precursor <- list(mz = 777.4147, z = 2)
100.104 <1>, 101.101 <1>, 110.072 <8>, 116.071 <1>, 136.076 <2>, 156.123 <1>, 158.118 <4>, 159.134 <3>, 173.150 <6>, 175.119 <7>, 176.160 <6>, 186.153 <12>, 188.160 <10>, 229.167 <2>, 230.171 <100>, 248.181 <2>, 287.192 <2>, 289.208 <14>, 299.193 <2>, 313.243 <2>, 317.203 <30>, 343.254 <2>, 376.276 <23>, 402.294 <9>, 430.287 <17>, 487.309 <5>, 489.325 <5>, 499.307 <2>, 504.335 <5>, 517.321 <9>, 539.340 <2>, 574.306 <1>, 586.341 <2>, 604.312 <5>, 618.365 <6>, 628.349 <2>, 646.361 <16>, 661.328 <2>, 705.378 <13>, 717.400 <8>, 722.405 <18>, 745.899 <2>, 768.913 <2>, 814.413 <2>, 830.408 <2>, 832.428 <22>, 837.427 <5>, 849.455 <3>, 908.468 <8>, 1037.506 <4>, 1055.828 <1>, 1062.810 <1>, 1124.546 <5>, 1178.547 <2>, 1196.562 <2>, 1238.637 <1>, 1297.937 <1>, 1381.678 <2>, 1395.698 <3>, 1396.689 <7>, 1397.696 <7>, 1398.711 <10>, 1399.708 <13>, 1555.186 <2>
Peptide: [TMT6plex]-SLSEADW[Dioxidation]QK[TMT6plex], 90%
Chemical formula: C62[13C]8H110N14[15N]2O23; Theoretical neutral mass: 1552.8139 Da; Species: Mus musculus; Observed mass: 1552.815 Da
Assignments: 230.17 whole tag | 289.21 a1 | 317.20 b1 | 376.28 y1 | 402.29 a2 | 430.29 b2 | 487.31 y2-NH3 | 489.33 a3 | 499.31 b3-H2O | 504.34 y2 | 517.32 b3 | 618.37 a4 | 628.35 b4-H2O | 646.36 b4 | 705.38 y3-NH3 | 717.40 b5 | 722.41 y3 | 814.41 b6-H2O | 832.43 b6 | 837.43 y4 | 908.47 y5 | 1037.51 y6 | 1124.55 y7 | 1178.55 b8

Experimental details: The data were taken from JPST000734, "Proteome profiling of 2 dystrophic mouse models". Sample from Mus musculus. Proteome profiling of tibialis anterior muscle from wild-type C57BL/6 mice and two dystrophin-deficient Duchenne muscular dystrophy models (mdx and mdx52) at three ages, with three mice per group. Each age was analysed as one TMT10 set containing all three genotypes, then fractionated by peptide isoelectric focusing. The sample: strain: C57BL/6 background; material: tibialis anterior muscle; health: mixed: healthy and Duchenne muscular dystrophy models; time: 80 weeks of age; multiplexed genotypes: wild type, mdx, mdx52 (3 mice each); fraction: IEF fraction 40. Cleaved with trypsin. Fragmentation was carried out by HCD, with Q Exactive as the instrument.